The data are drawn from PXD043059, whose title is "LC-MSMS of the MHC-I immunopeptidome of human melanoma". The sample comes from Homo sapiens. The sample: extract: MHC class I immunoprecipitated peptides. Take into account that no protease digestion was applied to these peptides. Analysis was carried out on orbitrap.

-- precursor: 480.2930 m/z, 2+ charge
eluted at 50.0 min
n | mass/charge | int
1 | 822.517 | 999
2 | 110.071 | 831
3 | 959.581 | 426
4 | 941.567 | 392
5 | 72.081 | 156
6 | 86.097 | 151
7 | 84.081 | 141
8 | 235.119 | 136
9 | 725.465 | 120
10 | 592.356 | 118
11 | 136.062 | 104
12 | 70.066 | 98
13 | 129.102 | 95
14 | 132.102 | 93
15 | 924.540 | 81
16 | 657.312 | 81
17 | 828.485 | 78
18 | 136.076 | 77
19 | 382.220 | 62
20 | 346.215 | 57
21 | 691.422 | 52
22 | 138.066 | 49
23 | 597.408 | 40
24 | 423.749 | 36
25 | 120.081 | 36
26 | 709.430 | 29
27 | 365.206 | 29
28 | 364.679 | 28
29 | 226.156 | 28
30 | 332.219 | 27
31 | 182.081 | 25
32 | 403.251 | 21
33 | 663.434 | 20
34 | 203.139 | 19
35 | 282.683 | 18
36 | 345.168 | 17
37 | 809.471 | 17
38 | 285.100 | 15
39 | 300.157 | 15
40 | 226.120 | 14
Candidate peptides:
  HPQRPLVL (firm, 99%)
Calculated monoisotopic mass: 958.5712 Da | Precursor mass error: +0.2 ppm | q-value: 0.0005 | Neutral mass: 958.571 Da
Peak annotations:
132.102: y1
597.408: y5
725.465: y6
822.517: y7
235.119: b2
828.485: b7
403.251: y7-NH3^2+
345.168: b3-H2O
300.157: b5-NH3^2+
959.581: precursor
226.120: internal PQ
382.220: internal PQR
592.356: internal PQRPL
691.422: internal PQRPLV
70.066: immonium P
72.081: immonium V
86.097: immonium L/I
110.071: immonium H